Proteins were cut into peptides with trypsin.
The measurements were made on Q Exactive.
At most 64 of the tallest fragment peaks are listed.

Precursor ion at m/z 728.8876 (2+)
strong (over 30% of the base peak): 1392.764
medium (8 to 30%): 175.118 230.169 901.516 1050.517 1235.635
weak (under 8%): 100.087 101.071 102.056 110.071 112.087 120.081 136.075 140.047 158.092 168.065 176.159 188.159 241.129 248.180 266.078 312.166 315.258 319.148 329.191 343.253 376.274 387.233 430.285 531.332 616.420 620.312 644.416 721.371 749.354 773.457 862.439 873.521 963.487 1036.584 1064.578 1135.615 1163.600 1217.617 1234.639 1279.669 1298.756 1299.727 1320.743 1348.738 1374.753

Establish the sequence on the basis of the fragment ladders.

A precursor at m/z 728.8876 with charge 2+ means a neutral mass of 1455.761 Da.

From a start of one proton (1.007), the b ions read from the N-terminal end:
b1 343.253: +342.246 = L/I with the terminal +229.16
b2 430.285: +87.032 = S
b3 531.332: +101.047 = T
b4 644.416: +113.084 = L/I
b5 773.457: +129.041 = E
b6 901.516: +128.059 = Q
b7 1064.578: +163.062 = Y
b8 1135.615: +71.037 = A
From the end of the b ladder to the whole peptide (MH+, less water): 303.14 = tentatively M(+15.99) + R, order unknown

These steps get as far as (tmt)-LSTLEQYA{303.14}, leaving the gaps open. L = Leu or Ile.

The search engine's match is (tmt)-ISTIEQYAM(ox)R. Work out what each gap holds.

303.14: M(ox)R, 303.137 by calculation
Total: 1455.759 Da calculated, 1455.761 Da from the precursor.

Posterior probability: 99%
Fragment annotation:
immonium Q 101.071
immonium E 102.056
immonium R-NH3 112.087
immonium Y 136.075
y1-NH3 158.092
y1 175.118
cleaved tag 230.169
a1 315.258
y3-CH4SO 329.191
b1 343.253
b2 430.285
b3 531.332
a4 616.420
y5-CH4SO 620.312
b4 644.416
y6-CH4SO 749.354
b5 773.457
y7-CH4SO 862.439
a6 873.521
b6 901.516
y8-CH4SO 963.487
a7 1036.584
y9-CH4SO 1050.517
b7 1064.578
b8 1135.615